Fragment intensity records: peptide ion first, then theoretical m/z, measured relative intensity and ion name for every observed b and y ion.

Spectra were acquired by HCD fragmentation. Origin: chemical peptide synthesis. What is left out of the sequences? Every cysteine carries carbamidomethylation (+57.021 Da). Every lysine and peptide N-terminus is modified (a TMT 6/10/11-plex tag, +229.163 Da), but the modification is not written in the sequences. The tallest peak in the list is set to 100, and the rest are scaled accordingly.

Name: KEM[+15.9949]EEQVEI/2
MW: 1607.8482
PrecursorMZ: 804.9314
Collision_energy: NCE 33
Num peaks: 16
132.102 1 y1
261.145 2 y2
360.213 2 y3
488.271 2 y4
496.778 7 b4^2
561.299 23 b5^2
587.428 5 b1
617.314 1 y5
625.329 100 b6^2
674.863 79 b7^2
739.384 90 b8^2
863.506 1 b3
992.549 1 b4
1121.591 4 b5
1249.650 4 b6
1348.718 3 b7

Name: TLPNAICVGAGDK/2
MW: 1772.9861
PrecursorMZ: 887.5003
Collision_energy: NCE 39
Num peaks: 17
331.218 88 b1
376.276 100 y1
444.302 72 b2
491.303 6 y2
548.324 24 y3
619.361 15 y4
655.398 12 b4
676.383 44 y5
726.435 29 b5
775.451 16 y6
839.519 14 b6
935.482 31 y7
999.549 13 b7
1048.566 9 y8
1098.618 5 b8
1119.603 6 y9
1330.699 13 y11

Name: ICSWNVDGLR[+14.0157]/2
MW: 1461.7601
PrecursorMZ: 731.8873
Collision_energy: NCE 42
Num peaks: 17
189.135 69 y1
302.219 3 y2
343.254 24 b1
359.240 100 y3
474.267 4 y4
503.285 17 b2
573.336 2 y5
590.317 19 b3
687.378 2 y6
776.396 10 b4
873.458 2 y7
890.439 19 b5
960.490 4 y8
989.508 3 b6
1104.535 10 b7
1120.520 6 y9
1161.556 4 b8

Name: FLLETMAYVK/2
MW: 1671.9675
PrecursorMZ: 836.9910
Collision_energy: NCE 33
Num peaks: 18
376.276 100 y1
377.239 86 b1
475.344 43 y2
490.323 86 b2
603.407 57 b3
638.407 57 y3
709.445 43 y4
732.449 71 b4
833.497 43 b5
840.485 29 y5
941.533 57 y6
964.538 29 b6
1035.575 43 b7
1070.575 57 y7
1183.659 43 y8
1198.638 29 b8
1296.744 29 y9
1297.706 29 b9

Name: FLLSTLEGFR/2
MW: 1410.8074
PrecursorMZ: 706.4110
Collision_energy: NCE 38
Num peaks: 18
175.119 69 y1
322.187 4 y2
377.239 96 b1
379.209 100 y3
490.323 61 b2
508.251 7 y4
603.407 39 b3
621.336 8 y5
690.439 25 b4
722.383 10 y6
791.486 39 b5
809.415 37 y7
904.570 19 b6
922.499 34 y8
1033.613 26 b7
1035.583 41 y9
1090.635 16 b8
1237.703 7 b9

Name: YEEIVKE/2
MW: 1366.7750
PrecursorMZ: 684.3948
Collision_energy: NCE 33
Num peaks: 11
393.234 51 b1
505.318 48 y2
522.276 50 b2
604.387 48 y3
610.868 100 b6^2
651.319 61 b3
717.471 36 y4
764.403 41 b4
846.513 34 y5
863.471 40 b5
975.556 45 y6